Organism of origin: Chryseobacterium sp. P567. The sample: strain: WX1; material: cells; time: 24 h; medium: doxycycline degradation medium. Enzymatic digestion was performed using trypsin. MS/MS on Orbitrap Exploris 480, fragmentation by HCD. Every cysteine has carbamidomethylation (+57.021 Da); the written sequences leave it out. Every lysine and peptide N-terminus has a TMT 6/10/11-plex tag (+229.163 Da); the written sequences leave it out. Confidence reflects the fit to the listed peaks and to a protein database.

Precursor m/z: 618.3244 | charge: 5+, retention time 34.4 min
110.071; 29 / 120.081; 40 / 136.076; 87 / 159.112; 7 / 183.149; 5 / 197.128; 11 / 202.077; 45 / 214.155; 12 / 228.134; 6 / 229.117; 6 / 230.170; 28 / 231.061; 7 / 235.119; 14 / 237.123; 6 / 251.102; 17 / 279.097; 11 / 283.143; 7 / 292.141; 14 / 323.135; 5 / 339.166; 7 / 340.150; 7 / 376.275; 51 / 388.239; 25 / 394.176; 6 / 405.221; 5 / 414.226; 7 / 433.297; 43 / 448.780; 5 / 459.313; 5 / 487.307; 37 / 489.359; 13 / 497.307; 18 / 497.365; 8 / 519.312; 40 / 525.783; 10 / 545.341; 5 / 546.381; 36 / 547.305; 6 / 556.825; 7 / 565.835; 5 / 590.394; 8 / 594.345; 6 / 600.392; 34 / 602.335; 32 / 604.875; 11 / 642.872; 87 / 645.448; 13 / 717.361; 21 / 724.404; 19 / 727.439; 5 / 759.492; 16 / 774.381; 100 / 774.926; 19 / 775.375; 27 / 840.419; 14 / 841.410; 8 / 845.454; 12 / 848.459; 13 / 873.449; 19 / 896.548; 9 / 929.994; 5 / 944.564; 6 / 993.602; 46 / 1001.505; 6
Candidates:
* SAVDN[Deamidated]GVQLDYFTYPGHPHNVIGK, 99%
Theoretical neutral mass: 3086.5867 Da
Precursor mass error: -0.4 ppm
Share of listed intensity explained: 73%
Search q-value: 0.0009
Protein match: S9 family peptidase (EU348_13910, A0A411DPE0)
Protein positions: 670-693
Residues whose order the peaks leave open: S1-A2, L9-D10
What each peak is: [(110.07, "immonium H"), (120.08, "immonium F"), (136.08, "immonium Y"), (228.13, "internal VQ"), (229.12, "internal LD"), (230.17, "cleaved tag"), (231.06, "internal DN[Deamidated]"), (235.12, "internal HP"), (251.10, "internal DY-28"), (279.10, "internal DY"), (292.14, "internal PGH"), (376.28, "y1"), (388.24, "b2"), (433.30, "y2"), (448.78, "y6^2"), (459.31, "a3"), (487.31, "b3"), (497.31, "y7^2"), (546.38, "y3"), (565.84, "y8^2"), (594.35, "y9^2"), (602.34, "b4"), (642.87, "y10^2"), (645.45, "y4"), (717.36, "b5"), (724.40, "y11^2"), (759.49, "y5"), (774.38, "b6"), (774.93, "y12^2"), (845.45, "a7"), (848.46, "y13^2"), (873.45, "b7"), (896.55, "y6"), (929.99, "y14^2"), (993.60, "y7"), (1001.51, "b8")]